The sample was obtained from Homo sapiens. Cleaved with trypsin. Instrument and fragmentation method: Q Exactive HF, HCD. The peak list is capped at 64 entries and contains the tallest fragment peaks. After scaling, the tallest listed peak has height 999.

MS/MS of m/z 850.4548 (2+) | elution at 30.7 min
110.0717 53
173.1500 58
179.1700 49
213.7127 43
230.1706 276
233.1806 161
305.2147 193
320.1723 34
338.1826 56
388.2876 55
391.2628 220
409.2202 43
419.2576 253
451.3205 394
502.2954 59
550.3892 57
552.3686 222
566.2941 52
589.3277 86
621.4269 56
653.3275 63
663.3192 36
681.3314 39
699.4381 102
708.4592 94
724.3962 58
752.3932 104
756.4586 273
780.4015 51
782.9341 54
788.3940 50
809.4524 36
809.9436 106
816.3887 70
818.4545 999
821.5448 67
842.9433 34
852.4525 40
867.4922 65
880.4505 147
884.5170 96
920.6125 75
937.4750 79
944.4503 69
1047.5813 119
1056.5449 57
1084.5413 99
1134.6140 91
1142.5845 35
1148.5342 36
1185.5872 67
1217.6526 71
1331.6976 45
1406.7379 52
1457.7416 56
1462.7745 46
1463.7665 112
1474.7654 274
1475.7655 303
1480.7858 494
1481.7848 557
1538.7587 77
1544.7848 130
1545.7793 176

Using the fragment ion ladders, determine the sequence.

The precursor's neutral mass is 1698.895 Da, given m/z 850.4548 and charge 2+.

y ions, from the C-terminus, starting at water plus a proton (19.018):
y1 451.3205: +432.3027 = K(+304.21)
y2 552.3686: +101.0481 = T
y3 699.4381: +147.0695 = F
y4 756.4586: +57.0205 = G
y5 884.5170: +128.0584 = Q
y6 1047.5813: +163.0643 = Y
y7 1134.6140: +87.0327 = S
MH+ - last y ion: 565.29 = maybe C(+57.02) + T, or M(+15.99) + N, after taking off the terminal +304.21; order not shown

From the N-terminus, the b series, with one proton (1.007) as its origin:
b1 419.2576: +418.2503 = N with the terminal +304.21
b2 566.2941: +147.0365 = M(+15.99)
b3 653.3275: +87.0334 = S
b4 816.3887: +163.0612 = Y
b5 944.4503: +128.0616 = Q
b7 1148.5342: +204.0839 = maybe F + G; order not shown
Delta (MH+ - H2O - last b): 533.36 = maybe K(+304.21) + T; order not shown

Matched peptide: (+304.21)-NM(+15.99)SYQGFTK(+304.21). Calculated mass: 1698.890 Da.

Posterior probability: 99%
Peak identities: 305.2147 is intact tag; 391.2628 is a1+; 419.2576 is b1+; 451.3205 is y1+; 502.2954 is b2-CH4SO+; 552.3686 is y2+; 566.2941 is b2+; 589.3277 is b3-CH4SO+; 653.3275 is b3+; 699.4381 is y3+; 752.3932 is b4-CH4SO+; 756.4586 is y4+; 788.3940 is a4+; 816.3887 is b4+; 818.4545 is p-CH4SO++; 867.4922 is y5-NH3+; 880.4505 is b5-CH4SO+; 884.5170 is y5+; 937.4750 is b6-CH4SO+; 944.4503 is b5+; 1047.5813 is y6+; 1084.5413 is b7-CH4SO+; 1134.6140 is y7+; 1148.5342 is b7+; 1185.5872 is b8-CH4SO+; 1217.6526 is y8-CH4SO+